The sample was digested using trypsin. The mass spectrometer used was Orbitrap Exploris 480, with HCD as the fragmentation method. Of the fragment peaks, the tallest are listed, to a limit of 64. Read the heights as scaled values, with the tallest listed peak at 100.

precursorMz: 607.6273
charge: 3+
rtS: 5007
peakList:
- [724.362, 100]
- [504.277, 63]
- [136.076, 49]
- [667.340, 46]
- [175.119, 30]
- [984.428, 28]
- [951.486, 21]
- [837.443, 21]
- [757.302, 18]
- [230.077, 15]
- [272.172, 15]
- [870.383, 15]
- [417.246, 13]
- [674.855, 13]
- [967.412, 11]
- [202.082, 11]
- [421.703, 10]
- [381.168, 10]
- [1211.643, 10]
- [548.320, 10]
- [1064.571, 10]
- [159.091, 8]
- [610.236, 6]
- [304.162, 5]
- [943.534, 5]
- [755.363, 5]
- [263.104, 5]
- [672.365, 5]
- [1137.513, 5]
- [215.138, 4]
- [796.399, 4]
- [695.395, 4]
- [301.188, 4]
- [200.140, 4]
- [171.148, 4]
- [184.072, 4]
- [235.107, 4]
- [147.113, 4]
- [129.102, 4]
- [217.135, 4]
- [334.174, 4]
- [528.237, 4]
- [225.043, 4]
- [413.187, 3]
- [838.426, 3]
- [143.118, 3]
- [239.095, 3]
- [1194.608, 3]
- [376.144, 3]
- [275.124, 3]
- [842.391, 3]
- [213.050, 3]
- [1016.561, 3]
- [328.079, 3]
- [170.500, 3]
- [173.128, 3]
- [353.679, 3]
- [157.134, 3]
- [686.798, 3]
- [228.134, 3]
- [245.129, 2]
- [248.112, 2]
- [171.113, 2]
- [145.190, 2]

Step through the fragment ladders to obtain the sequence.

Precursor neutral mass is 1819.860 Da (m/z 607.6273, charge state 3+).

y ions, from the C-terminus, starting at water plus a proton (19.018):
y1 175.119: +156.101 = R
y2 304.162: +129.043 = E
y3 417.246: +113.084 = L/I
y4 504.277: +87.031 = S
y5 667.340: +163.063 = Y
y6 724.362: +57.022 = G
y7 837.443: +113.081 = L/I
y8 951.486: +114.043 = N
y9 1064.571: +113.085 = L/I
y10 1211.643: +147.072 = F
Last y ion to whole peptide (MH+): 609.22 = a stretch of undetermined residues

b series from the N-terminal end, starting value H+ (1.007):
b2 230.077: +229.070 = a gap that fits D + N (order open)
b ion 610.236: +380.159 = a stretch of undetermined residues
b ion 757.302: +147.066 = F
b ion 870.383: +113.081 = L/I
b ion 984.428: +114.045 = N

Putting the steps together: (229.070 Da)(380.159 Da)FLNLGYSLER. This is not a full sequence. Each L may be isoleucine.

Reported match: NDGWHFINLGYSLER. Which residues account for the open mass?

ND weighs 229.070, for the gap of 229.070.
GWH weighs 380.160, for the gap of 380.159.
Total: 1819.864 Da calculated, 1819.860 Da from the precursor.

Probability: 0.99
Annotation: [(724.362, "y6"), (504.277, "y4"), (136.076, "Y immonium"), (667.340, "y5"), (175.119, "y1"), (984.428, "b8"), (951.486, "y8"), (837.443, "y7"), (757.302, "b6"), (230.077, "b2"), (870.383, "b7"), (417.246, "y3"), (674.855, "y11++"), (967.412, "b8-NH3"), (202.082, "a2"), (381.168, "int GWH"), (1211.643, "y10"), (1064.571, "y9"), (159.091, "W immonium"), (610.236, "b5"), (304.162, "y2"), (1137.513, "b10-NH3"), (796.399, "y13++"), (200.140, "int IN-CO"), (334.174, "y5++"), (528.237, "int GWHF"), (143.118, "int LG-CO"), (1194.608, "y10-NH3"), (842.391, "a7"), (213.050, "b2-NH3"), (353.679, "y6-H2O++"), (228.134, "int IN"), (171.113, "int LG")]